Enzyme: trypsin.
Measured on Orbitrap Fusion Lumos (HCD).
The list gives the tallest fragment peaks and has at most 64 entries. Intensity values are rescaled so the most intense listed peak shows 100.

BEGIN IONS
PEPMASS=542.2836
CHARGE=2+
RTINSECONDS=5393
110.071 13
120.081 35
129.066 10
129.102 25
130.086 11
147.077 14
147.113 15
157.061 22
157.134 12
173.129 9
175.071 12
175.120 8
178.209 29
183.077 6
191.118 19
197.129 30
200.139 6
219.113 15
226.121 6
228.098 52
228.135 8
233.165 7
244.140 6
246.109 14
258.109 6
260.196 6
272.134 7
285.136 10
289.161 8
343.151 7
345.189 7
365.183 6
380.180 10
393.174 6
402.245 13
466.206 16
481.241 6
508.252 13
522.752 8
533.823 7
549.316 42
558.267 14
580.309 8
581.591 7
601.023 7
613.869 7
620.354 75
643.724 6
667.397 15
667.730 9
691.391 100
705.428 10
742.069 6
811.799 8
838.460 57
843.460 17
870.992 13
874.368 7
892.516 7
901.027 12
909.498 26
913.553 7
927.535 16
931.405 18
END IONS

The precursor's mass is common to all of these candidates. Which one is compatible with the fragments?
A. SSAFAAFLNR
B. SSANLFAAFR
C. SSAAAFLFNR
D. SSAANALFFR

Best fit: A
The counts of b and y ions that match are 11 for A, 5 for B, 7 for C and 5 for D.

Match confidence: near certain
Ion assignments: 175.12 y1, 289.16 y2, 402.25 y3, 549.32 y4, 620.35 y5, 691.39 y6, 838.46 y7, 909.50 y8, 175.07 b2, 246.11 b3, 393.17 b4, 272.13 y2-NH3, 157.06 b2-H2O, 228.10 b3-H2O, 147.08 a2, 365.18 a4, 191.12 int(AF-CO), 200.14 int(LN-CO), 219.11 int(AF), 228.14 int(LN), 120.08 F immonium